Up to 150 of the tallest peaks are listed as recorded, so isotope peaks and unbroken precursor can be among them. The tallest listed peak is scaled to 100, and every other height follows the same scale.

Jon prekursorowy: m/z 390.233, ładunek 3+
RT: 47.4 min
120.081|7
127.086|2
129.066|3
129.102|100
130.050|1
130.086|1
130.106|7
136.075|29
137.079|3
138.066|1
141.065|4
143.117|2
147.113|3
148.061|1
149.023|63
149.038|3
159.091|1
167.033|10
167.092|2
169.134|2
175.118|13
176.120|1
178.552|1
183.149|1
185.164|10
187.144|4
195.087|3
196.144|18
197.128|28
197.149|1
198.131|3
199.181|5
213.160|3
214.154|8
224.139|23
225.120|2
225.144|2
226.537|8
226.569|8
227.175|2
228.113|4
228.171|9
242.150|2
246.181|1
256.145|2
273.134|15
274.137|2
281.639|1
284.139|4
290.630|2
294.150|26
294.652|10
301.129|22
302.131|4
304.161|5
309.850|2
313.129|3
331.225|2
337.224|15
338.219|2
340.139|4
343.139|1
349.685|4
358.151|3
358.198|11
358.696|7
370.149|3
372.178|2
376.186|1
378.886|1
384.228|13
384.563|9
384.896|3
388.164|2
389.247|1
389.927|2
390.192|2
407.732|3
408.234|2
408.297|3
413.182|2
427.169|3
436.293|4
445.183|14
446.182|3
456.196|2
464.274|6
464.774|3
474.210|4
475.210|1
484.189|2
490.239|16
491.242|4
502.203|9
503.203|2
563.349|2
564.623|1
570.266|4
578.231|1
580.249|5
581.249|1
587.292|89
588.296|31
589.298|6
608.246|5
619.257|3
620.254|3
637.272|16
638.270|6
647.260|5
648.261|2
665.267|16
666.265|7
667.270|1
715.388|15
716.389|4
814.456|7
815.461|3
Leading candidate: QLIVKPWER
Confidence: 0.99
Monoisotopic mass: 1167.6764 Da
Bonds covered: 7 of 8
Source protein: Ribosome-recycling factor (frr, A0ABX5QU71)
Species: Fervidobacterium changbaicum
Measured neutral mass: 1167.677 Da
Residues the ladder does not order: Q1-L2
Assignments:
imm W	159.09
y1	175.12
y1 13C	176.12
a2	214.15
b2-H2O	224.14
b2-NH3	225.12
b2-H2O 13C	225.14
b2	242.15
y4(2+)	294.15
y4(2+) 13C	294.65
y2	304.16
y7(3+)	309.85
b6-H2O(2+)	331.23
b3-H2O	337.22
y5-NH3(2+)	349.69
y5(2+)	358.20
parent-H2O(3+)	384.23
parent-H2O(3+) 13C	384.56
parent-H2O(3+) 13C2	384.90
y6(2+)	407.73
y6(2+) 13C	408.23
int(PWE)	413.18
b4-H2O	436.29
y7(2+)	464.27
y7(2+) 13C	464.77
y3	490.24
y3 13C	491.24
y4-NH3	570.27
y4	587.29
y4 13C	588.30
y4 13C2	589.30
y5	715.39
y5 13C	716.39
y6	814.46
y6 13C	815.46

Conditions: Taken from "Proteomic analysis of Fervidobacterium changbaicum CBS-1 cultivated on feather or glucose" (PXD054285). organism=Fervidobacterium changbaicum. The sample: strain: CBS-1; genome: CP026721. Digest: trypsin. Recorded on Orbitrap Exploris 480.